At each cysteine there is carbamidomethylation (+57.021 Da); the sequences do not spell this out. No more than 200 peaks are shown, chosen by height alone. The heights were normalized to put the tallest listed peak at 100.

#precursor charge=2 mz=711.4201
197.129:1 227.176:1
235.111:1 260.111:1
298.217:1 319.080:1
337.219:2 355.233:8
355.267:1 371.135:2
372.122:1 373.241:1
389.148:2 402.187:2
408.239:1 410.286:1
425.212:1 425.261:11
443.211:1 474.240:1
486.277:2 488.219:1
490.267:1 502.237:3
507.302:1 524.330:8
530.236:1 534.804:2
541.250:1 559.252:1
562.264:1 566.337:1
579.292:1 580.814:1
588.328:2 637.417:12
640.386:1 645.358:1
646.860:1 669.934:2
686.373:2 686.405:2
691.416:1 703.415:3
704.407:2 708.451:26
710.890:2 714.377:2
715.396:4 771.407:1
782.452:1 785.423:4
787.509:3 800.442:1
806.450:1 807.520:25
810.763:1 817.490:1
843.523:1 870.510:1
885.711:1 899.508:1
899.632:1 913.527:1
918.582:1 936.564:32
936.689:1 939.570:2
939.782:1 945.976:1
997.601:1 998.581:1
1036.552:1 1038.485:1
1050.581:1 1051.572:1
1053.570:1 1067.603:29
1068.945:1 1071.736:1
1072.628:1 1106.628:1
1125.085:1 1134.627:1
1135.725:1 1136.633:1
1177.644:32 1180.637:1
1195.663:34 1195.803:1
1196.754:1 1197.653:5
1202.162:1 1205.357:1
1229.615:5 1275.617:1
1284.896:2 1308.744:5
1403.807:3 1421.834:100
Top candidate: LIQMEVALVHIR
Confidence in the match: secure
PTMs: none; Molecular formula: C64H112N18O16S; Precursor mass error: +2.3 ppm; Explained intensity: 80%; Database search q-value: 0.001; Protein: 2',5'-phosphodiesterase 12 (Pde12, Q3TIU4); Protein's organism: Mus musculus; Precursor neutral mass: 1420.826 Da; Stretches of unproven order: I11-R12
Explained peaks: 227.18 is b2 | 337.22 is b3-H2O | 355.23 is b3 | 371.14 is internal QME-H2O | 389.15 is internal QME | 408.24 is y3-NH3 | 425.26 is y3 | 486.28 is b4 | 488.22 is internal QMEV | 507.30 is y4-NH3 | 524.33 is y4 | 637.42 is y5 | 691.42 is y6-NH3 | 708.45 is y6 | 714.38 is b6 | 785.42 is b7 | 807.52 is y7 | 936.56 is y8 | 1050.58 is y9-NH3 | 1067.60 is y9 | 1134.63 is b10 | 1177.64 is y10-H2O | 1195.66 is y10 | 1308.74 is y11 | 1421.83 is precursor

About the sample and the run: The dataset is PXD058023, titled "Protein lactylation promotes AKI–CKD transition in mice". Organism(s): Mus musculus. The sample: material: kidney. Enzyme used for proteolysis: trypsin. The instrument was timsTOF Pro. Fragment peaks have been charge-reduced to 1+ wherever their charge could be determined.